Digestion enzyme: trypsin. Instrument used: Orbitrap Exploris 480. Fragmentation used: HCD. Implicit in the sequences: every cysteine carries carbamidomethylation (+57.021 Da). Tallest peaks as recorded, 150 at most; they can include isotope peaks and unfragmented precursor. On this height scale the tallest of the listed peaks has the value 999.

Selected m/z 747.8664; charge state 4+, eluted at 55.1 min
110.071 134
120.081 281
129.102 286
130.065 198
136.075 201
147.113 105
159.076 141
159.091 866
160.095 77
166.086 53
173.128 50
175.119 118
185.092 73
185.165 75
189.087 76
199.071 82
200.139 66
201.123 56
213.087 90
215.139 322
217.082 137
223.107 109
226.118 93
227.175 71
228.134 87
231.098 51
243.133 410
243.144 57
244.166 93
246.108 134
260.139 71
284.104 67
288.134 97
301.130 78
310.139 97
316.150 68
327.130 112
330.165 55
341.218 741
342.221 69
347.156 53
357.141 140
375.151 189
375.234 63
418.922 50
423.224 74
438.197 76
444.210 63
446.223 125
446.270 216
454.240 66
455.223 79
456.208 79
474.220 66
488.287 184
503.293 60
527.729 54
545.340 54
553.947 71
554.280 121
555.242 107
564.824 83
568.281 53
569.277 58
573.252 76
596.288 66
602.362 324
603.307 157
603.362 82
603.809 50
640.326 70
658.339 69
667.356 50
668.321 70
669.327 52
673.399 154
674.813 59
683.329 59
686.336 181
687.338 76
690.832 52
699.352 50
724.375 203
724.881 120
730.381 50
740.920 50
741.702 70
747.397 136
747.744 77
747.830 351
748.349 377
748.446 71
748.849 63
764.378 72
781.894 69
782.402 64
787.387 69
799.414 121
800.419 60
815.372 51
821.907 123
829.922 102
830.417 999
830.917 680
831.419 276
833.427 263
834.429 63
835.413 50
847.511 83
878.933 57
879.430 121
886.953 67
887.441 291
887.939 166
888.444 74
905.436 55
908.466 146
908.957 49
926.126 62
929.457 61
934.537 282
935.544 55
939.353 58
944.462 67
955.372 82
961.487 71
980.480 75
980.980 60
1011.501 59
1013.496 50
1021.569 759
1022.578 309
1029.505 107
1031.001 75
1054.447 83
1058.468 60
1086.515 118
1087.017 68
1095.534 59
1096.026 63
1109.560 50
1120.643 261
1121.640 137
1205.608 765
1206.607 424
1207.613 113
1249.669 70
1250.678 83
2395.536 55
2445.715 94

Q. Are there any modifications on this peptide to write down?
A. Yes, it is modified: deamidation on N14.

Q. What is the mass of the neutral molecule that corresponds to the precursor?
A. It is 2987.436 Da, since (m/z − 1.00728) × 4 gives that value.

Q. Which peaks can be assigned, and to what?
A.
y1+ +R: 175.119
y3+ +LS: 375.234
y4+ +A: 446.270
y5+ +V: 545.340
y6+ +G: 602.362
y7+ +A: 673.399
y8+ +C: 833.427
y9+ +Q: 961.487
y11+ +PF: 1205.608
y11++: 603.307
y12++ +K: 667.356
y13++ +N: 724.375
y14++ +N(deam): 781.894
y15++ +P: 830.417
y15+++: 553.947
y16++ +N: 887.441
y17++ +W: 980.480
y18++ +T: 1031.001
y19++ +E: 1095.534
y25++++: 687.338
b2+ +IE: 243.133
b3+ +S: 330.165
b6+ +EGG: 573.252
b7+ +L: 686.336
b8+ +I: 799.414
b10+ +ET: 1029.505
y9-NH3+: 944.462
y15-NH3++: 821.907
y16-NH3++: 878.933
y19-H2O++: 1086.515
b6-H2O+: 555.242
b7-H2O+: 668.321
b10-H2O+: 1011.501
a2+: 215.139
a7+: 658.339
internal LS-CO: 173.128
internal PN(deam)-CO: 185.092
internal ES-CO: 189.087
internal ES-H2O: 199.071
internal LS: 201.123
internal PN(deam): 213.087
internal ES: 217.082
internal LI: 227.175
internal GGL: 228.134
internal ET: 231.098
internal NK: 243.144
internal TW-CO: 260.139
internal TW: 288.134
internal WN: 301.130
internal NPN(deam): 327.130
internal GGLI: 341.218
internal PN(deam)NK: 455.223
imm. F: 120.081
imm. W: 159.091
imm. W iso1: 160.095
internal GGLI iso1: 342.221
y15+++ iso1: 554.280
y6+ iso1: 603.362
y11++ iso1: 603.809
b7-H2O+ iso1: 669.327
y13++ iso1: 724.881
y14++ iso1: 782.402
b8+ iso1: 800.419
y15++ iso1: 830.917
y15++ iso2: 831.419
y8+ iso1: 834.429
y16++ iso1: 887.939
y16++ iso2: 888.444
y17++ iso1: 980.980
y19-H2O++ iso1: 1087.017
y11+ iso1: 1206.607
y11+ iso2: 1207.613

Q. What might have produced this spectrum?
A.
1. IESEGGLIETWNPN(deam)NKPFQCAGVALSR (very likely, 90%)